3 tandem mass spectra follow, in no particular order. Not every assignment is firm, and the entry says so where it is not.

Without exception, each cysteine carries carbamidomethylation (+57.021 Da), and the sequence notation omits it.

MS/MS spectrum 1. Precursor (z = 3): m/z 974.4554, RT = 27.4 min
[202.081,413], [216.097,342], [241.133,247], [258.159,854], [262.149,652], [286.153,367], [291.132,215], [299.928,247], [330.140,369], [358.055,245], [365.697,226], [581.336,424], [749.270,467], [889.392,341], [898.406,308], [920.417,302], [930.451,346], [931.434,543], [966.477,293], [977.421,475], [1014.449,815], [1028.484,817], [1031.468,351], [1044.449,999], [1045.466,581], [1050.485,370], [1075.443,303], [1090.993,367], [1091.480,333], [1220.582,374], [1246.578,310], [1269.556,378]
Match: no confident match
Precursor neutral mass: 2920.344 Da

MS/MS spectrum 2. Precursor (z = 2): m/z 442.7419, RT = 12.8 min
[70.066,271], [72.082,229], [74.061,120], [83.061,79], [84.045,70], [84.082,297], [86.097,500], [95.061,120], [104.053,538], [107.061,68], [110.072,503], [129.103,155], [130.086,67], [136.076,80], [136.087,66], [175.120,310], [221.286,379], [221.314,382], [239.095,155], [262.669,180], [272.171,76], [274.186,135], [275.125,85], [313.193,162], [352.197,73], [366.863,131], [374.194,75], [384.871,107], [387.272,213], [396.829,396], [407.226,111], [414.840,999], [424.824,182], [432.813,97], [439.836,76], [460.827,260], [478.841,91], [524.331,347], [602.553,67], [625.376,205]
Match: AGMTHIVR (0.95)
Mass error: -0.6 ppm; Intensity explained: 43%; Bond coverage: 6 of 7; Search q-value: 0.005; Precursor neutral mass: 883.469 Da; Order not fixed by the main ion series: G2-M3
Interpreted peaks: 175.120 = y1 +R, 274.186 = y2 +V, 387.272 = y3 +I, 524.331 = y4 +H, 262.669 = y4^2+, 625.376 = y5 +T, 313.193 = y5^2+, 407.226 = y7^2+ +GM, 352.197 = internal-THI, 72.082 = V immonium, 74.061 = T immonium, 86.097 = L/I immonium, 104.053 = M immonium, 110.072 = H immonium

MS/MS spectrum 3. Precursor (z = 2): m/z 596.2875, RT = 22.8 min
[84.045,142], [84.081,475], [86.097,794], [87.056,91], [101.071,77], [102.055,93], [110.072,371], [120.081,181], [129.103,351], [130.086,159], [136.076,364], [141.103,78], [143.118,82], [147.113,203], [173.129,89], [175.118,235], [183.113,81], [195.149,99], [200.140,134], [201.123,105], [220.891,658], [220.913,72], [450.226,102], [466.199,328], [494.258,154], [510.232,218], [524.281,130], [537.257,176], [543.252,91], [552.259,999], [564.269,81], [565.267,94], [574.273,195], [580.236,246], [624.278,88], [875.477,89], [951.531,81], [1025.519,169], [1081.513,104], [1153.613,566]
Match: unknown
Precursor neutral mass: 1190.560 Da

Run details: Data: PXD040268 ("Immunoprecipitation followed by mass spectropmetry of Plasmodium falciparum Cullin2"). The sample comes from Plasmodium falciparum 3D7. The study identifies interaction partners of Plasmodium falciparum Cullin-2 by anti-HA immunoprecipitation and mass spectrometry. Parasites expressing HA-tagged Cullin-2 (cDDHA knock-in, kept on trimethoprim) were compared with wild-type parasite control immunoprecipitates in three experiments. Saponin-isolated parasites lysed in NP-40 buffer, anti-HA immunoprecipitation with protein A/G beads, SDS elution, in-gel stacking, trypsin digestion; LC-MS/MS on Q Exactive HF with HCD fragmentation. Recorded for this sample: material: asexual blood-stage parasites (saponin-isolated); genotype: PfCullin-2-cDDHA knock-in (HA-tagged); treatment: bait PfCullin-2-HA; extract: anti-HA immunoprecipitate. Digestion of the proteins employed trypsin. Instrument: Q Exactive HF, HCD.